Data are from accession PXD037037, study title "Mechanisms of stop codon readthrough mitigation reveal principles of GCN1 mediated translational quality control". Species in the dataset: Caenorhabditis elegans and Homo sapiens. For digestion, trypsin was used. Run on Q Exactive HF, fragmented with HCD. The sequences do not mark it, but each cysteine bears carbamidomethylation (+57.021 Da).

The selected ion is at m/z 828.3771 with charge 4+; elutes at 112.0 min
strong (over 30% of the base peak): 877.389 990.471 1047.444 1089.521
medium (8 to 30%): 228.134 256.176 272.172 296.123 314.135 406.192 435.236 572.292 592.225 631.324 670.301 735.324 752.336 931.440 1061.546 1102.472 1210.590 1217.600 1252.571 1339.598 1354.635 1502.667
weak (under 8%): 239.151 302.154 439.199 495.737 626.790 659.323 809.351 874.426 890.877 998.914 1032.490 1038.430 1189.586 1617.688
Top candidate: VRPYDMDIVQPSEYDYSYGTGSQSHYPR
Confidence: very high, 99%
Modifications: none; Calculated mass: 3309.4673 Da; Precursor error: +3.6 ppm; Share of listed intensity explained: 91%; Cleavages seen: 19 of 27; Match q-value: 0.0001; From protein: Protein tweety homolog (CELE_M28.8, Q21574); Position in protein: 754-781; Species: Caenorhabditis elegans; Residues whose order the peaks leave open: V1-R2, P3-D5, M6-D7, S12-E13, Y18-G19, S22-Q23, P27-R28
What each peak is: 228.13 int VQ; 239.15 b2-NH3; 256.18 b2; 272.17 y2; 296.12 int PSE-H2O; 314.14 int PSE; 435.24 y3; 439.20 b7++; 495.74 b8++; 572.29 y4; 592.23 int PSEYD; 626.79 y11++; 631.32 b5; 659.32 y5; 670.30 y12++; 809.35 y14++; 874.43 y7; 877.39 b7; 890.88 y15++; 931.44 y8; 990.47 b8; 998.91 y17++; 1032.49 y9; 1038.43 y18-H2O++; 1047.44 y18++; 1061.55 a9; 1089.52 b9; 1102.47 b18-H2O++; 1217.60 b10; 1252.57 y11; 1339.60 y12; 1502.67 y13; 1617.69 y14